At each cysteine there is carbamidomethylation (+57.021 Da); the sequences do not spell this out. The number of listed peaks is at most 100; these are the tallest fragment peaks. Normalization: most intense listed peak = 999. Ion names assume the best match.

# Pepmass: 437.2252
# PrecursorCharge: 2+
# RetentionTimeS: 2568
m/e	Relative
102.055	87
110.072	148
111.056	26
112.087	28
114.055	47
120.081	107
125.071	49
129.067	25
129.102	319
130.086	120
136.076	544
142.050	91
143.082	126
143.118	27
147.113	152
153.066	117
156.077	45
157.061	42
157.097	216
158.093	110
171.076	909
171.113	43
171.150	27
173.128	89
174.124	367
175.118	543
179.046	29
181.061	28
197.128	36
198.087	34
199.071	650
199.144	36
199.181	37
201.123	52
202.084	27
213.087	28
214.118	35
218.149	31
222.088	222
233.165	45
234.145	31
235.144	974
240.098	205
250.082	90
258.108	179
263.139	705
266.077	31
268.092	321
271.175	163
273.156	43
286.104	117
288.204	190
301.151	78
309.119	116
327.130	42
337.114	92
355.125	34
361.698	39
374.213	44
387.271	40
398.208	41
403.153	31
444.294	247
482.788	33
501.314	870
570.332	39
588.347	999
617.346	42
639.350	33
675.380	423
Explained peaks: y(1)+ +R = 175.12, y(2)+ +I = 288.20, y(3)+ +V = 387.27, y(4)+ +G = 444.29, y(5)+ +G = 501.31, y(6)+ +S = 588.35, y(7)+ +S = 675.38, b(1)+ +(+26)-D = 142.05, b(2)+ +G = 199.07, b(3)+ +S = 286.10, y(1)-NH3+ = 158.09, y(2)-NH3+ = 271.18, y(6)-H2O+ = 570.33, b(2)-H2O+ = 181.06, b(3)-H2O+ = 268.09, b(4)-H2O+ = 355.13, a(1)+ = 114.06, a(2)+ = 171.08, a(3)+ = 258.11, GV-CO internal = 129.10, GV internal = 157.10, SGG internal = 202.08, GGV internal = 214.12, SGGV internal = 301.15, imm. R-NH3 = 112.09
Interpretation: (+26)-DGSSGGVIR
ID confidence: probable, 85%
Modifications: an acetaldehyde adduct on the N-terminus; Mass error: +0.7 ppm; Intensity explained: 56%; Bond coverage: 8 of 8; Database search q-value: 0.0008; Protein's organism: Homo sapiens

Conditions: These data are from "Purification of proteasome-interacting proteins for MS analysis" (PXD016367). Taxonomy: Homo sapiens. The study screens for proteins that interact with the proteasome in human HCT116 cells. Cells with an endogenous PSMD6-EGFP-3xFLAG knock-in and untagged wild-type cells were formaldehyde cross-linked, and proteasome complexes were affinity-purified with anti-FLAG beads for LC-MS/MS, with wild type as the background control. Formaldehyde cross-linking, lysis with bortezomib, anti-FLAG agarose pull-down, 3xFLAG peptide elution, decrosslinking in LDS buffer, short SDS-PAGE, in-gel trypsin digestion, LC-MS/MS on Q Exactive. Recorded for this sample: strain: HCT116; material: cells; genotype: PSMD6-EGFP-3xFLAG knock-in (homozygous); treatment: formaldehyde cross-linking 0.2%; extract: anti-FLAG pull-down, FLAG peptide elution. Proteins were digested with trypsin. Instrument: Q Exactive, HCD.